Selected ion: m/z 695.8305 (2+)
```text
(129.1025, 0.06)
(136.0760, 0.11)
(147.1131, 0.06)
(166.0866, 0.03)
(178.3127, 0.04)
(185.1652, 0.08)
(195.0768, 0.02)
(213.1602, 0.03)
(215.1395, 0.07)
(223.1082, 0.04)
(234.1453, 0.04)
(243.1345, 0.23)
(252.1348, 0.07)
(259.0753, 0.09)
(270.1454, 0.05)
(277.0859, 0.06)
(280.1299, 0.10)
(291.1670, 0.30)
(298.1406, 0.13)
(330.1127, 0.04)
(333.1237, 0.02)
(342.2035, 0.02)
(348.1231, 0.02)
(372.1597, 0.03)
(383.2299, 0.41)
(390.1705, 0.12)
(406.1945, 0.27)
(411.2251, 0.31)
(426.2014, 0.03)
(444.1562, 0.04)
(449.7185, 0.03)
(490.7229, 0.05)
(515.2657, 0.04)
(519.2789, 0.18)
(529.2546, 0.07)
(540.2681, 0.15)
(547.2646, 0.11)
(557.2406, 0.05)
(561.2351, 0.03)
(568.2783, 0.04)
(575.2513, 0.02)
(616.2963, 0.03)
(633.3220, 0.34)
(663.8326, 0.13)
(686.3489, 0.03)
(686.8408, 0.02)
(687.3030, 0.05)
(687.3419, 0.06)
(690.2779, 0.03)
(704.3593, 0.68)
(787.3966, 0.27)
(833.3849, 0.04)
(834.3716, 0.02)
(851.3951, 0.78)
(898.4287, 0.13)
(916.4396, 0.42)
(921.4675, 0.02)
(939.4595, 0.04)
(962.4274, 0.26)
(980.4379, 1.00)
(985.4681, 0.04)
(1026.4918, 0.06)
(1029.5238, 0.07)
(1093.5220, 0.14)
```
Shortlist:
1) (pyro)-QSVIEM(ox)ANLDGSK (99%)
Formula: C57H95N15O23S
Mass error: +1.3 ppm
Backbone bonds with an ion: 10 of 12
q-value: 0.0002
Organism: Homo sapiens
Fragment annotation:
147.1131 → y1
234.1453 → y2
291.1670 → y3
406.1945 → y4
519.2789 → y5
633.3220 → y6
704.3593 → y7
851.3951 → y8
426.2014 → y8²⁺
980.4379 → y9
490.7229 → y9²⁺
1093.5220 → y10
547.2646 → y10²⁺
298.1406 → b3
411.2251 → b4
540.2681 → b5
687.3030 → b6
985.4681 → b9
129.1025 → y1-H2O
616.2963 → y6-NH3
686.3489 → y7-H2O
787.3966 → y8-CH4SO
833.3849 → y8-H2O
834.3716 → y8-NH3
916.4396 → y9-CH4SO
962.4274 → y9-H2O
1029.5238 → y10-CH4SO
515.2657 → y10-CH4SO²⁺
280.1299 → b3-H2O
921.4675 → b9-CH4SO
270.1454 → a3
383.2299 → a4
663.8326 → precursor-CH4SO²⁺
185.1652 → int VI-CO
213.1602 → int VI
215.1395 → int IE-CO
243.1345 → int IE
259.0753 → int EM(ox)-H2O
277.0859 → int EM(ox)
330.1127 → int EM(ox)A-H2O
333.1237 → int M(ox)AN
342.2035 → int VIE
348.1231 → int EM(ox)A
372.1597 → int IEM(ox)-H2O
390.1705 → int IEM(ox)

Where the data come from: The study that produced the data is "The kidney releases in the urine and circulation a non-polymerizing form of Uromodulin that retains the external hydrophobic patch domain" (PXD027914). The sample originates from Homo sapiens. Sample details: method: Orbitrap Fusion Lumos, trypsin digest, EThcD. Proteolysis: trypsin. Peptides were fragmented with HCD.